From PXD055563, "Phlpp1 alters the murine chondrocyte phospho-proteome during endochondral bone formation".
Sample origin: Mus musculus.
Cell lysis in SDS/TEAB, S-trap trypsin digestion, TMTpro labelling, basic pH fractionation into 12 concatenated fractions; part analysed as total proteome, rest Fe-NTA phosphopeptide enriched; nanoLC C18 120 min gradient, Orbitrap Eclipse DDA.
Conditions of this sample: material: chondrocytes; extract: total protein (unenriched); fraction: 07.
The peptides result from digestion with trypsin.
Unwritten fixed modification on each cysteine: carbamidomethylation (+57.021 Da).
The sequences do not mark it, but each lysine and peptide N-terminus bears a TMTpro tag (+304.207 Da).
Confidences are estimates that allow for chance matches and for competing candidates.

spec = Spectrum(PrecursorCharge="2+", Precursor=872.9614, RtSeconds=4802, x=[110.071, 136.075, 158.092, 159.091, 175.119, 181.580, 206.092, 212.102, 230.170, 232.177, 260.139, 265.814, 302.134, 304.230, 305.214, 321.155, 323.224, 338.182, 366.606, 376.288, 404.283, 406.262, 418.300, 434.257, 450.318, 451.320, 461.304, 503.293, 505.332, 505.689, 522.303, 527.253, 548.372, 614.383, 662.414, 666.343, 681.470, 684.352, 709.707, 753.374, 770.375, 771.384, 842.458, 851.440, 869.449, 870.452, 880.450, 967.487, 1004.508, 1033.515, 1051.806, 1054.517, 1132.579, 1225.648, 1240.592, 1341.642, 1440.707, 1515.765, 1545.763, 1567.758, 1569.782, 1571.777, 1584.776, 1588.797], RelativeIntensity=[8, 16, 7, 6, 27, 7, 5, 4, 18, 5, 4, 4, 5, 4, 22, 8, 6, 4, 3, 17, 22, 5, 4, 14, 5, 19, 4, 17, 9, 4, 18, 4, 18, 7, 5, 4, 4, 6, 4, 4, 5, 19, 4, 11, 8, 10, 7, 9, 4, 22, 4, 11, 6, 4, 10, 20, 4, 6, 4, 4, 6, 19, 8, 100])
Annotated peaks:
* 175.119 = y1
* 338.182 = y2
* 522.303 = y4
* 880.450 = y8
* 967.487 = y9
* 1054.517 = y10
* 1240.592 = y11
* 1341.642 = y12
* 404.283 = b1
* 505.332 = b2
* 158.092 = y1-NH3
* 321.155 = y2-NH3
* 376.288 = a1
* 302.134 = internal-ATE
* 136.075 = imm. Y
* 159.091 = imm. W
* 305.214 = cleaved tag
Ranked matches:
* VTWSSGATEAIYR	confident
Modifications: only the fixed ones; Calculated monoisotopic mass: 1743.9116 Da; Mass error: -1.9 ppm; Explained intensity: 33%; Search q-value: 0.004; Source protein: SH3 and PX domain-containing protein 2B (Sh3pxd2b, A2AAY5); Observed mass: 1743.908 Da
Likely co-fragmented peptide: ESYSVYVYK, charge 2, m/z 873.48; its peaks: y1 451.320, y2 614.383, b3 684.352, b4 771.384, b5 870.452, b6 1033.515, b7 1132.579